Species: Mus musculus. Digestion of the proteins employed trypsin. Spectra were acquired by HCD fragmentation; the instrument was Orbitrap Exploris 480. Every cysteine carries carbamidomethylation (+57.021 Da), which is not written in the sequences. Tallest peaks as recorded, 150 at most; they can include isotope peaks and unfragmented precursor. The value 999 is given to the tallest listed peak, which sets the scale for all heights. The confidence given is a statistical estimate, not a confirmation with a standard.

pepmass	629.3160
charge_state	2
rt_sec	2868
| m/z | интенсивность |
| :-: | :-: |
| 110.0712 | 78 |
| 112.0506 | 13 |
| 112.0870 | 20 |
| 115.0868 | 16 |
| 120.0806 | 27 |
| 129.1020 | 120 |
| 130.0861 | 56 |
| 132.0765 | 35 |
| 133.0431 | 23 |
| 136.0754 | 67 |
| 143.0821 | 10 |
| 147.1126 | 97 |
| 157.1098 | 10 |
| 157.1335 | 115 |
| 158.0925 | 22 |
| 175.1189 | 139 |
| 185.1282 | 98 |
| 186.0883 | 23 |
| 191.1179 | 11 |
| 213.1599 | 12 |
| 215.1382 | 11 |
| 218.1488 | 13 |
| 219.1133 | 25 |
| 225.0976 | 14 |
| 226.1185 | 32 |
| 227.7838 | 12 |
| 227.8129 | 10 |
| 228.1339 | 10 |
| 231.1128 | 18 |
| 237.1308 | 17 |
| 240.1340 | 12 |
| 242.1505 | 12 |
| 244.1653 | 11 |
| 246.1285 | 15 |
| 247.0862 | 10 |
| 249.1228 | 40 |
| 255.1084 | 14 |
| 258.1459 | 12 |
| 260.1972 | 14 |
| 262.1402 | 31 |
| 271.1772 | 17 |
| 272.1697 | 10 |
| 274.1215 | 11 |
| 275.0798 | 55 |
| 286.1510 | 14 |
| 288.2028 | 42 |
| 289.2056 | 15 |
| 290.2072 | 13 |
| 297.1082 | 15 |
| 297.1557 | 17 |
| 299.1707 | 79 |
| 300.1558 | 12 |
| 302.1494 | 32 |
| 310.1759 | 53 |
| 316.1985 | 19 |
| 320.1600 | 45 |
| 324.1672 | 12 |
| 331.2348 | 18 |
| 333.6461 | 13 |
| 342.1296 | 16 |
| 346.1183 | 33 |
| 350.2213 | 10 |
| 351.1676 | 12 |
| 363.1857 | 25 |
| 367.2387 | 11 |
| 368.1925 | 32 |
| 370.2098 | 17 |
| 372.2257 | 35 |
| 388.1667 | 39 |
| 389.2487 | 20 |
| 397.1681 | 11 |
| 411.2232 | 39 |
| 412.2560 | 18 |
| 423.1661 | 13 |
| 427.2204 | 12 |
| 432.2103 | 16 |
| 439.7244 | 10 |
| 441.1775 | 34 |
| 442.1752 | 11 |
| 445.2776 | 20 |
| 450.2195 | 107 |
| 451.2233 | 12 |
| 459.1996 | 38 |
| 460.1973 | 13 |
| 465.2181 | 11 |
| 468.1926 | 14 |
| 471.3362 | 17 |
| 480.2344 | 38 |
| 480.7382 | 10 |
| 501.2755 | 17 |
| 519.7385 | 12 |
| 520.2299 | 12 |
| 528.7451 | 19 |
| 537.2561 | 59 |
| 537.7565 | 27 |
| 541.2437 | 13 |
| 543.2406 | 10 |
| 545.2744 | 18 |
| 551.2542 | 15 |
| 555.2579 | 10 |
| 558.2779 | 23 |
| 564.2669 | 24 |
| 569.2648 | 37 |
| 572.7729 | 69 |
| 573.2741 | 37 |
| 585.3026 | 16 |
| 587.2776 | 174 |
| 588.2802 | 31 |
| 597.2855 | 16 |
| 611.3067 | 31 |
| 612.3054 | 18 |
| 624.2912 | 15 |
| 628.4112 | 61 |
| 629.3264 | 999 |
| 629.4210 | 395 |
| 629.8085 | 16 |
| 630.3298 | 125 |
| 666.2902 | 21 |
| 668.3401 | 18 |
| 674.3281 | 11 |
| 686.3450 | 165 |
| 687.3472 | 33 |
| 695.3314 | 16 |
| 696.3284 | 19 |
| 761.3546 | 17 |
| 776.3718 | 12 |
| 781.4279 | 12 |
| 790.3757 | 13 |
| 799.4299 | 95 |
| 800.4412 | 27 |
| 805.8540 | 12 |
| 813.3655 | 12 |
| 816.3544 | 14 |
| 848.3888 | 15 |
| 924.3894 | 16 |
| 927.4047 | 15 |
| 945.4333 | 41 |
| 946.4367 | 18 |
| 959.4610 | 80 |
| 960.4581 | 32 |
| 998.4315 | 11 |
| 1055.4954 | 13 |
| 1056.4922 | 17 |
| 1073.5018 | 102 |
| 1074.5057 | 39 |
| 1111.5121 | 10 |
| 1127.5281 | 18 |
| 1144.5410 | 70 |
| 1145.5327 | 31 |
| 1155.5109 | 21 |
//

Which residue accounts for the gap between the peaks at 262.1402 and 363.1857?
The gap amounts to 101.0455; the matching residue is threonine (T) at residue mass 101.0477.

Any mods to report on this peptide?
None to report.

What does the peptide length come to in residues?
11 residues in total.

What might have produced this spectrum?
* IANCIVHSTDK | confident

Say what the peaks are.
110.0712 [H immonium]; 129.1020 [y_1-H2O]; 130.0861 [y_1-NH3]; 133.0431 [C(cam) immonium]; 147.1126 [y_1]; 157.1335 [a_2]; 158.0925 [int AN-CO]; 185.1282 [b_2]; 186.0883 [int AN]; 213.1599 [int IV]; 225.0976 [int HS]; 246.1285 [int CI-CO]; 247.0862 [int NC-CO]; 262.1402 [y_2]; 271.1772 [a_3]; 274.1215 [int CI]; 275.0798 [int NC]; 299.1707 [b_3]; 324.1672 [int VHS]; 346.1183 [int ANC]; 350.2213 [int IVH]; 363.1857 [y_3]; 388.1667 [int NCI]; 432.2103 [y_4-H2O]; 442.1752 [b_4-NH3]; 450.2195 [y_4]; 451.2233 [y_4 M+1]; 459.1996 [b_4]; 480.2344 [y_8(2+)]; 480.7382 [y_8(2+) M+1]; 528.7451 [y_9-NH3(2+)]; 537.2561 [y_9(2+)]; 537.7565 [y_9(2+) M+1]; 555.2579 [b_5-NH3]; 569.2648 [y_5-H2O]; 572.7729 [y_10(2+)]; 573.2741 [y_10(2+) M+1]; 587.2776 [y_5]; 588.2802 [y_5 M+1]; 668.3401 [y_6-H2O]; 686.3450 [y_6]; 687.3472 [y_6 M+1]; 799.4299 [y_7]; 959.4610 [y_8]; 960.4581 [y_8 M+1]; 1055.4954 [y_9-H2O]; 1073.5018 [y_9]; 1074.5057 [y_9 M+1]; 1111.5121 [b_10]; 1144.5410 [y_10]

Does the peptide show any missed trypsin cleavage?
No site was missed.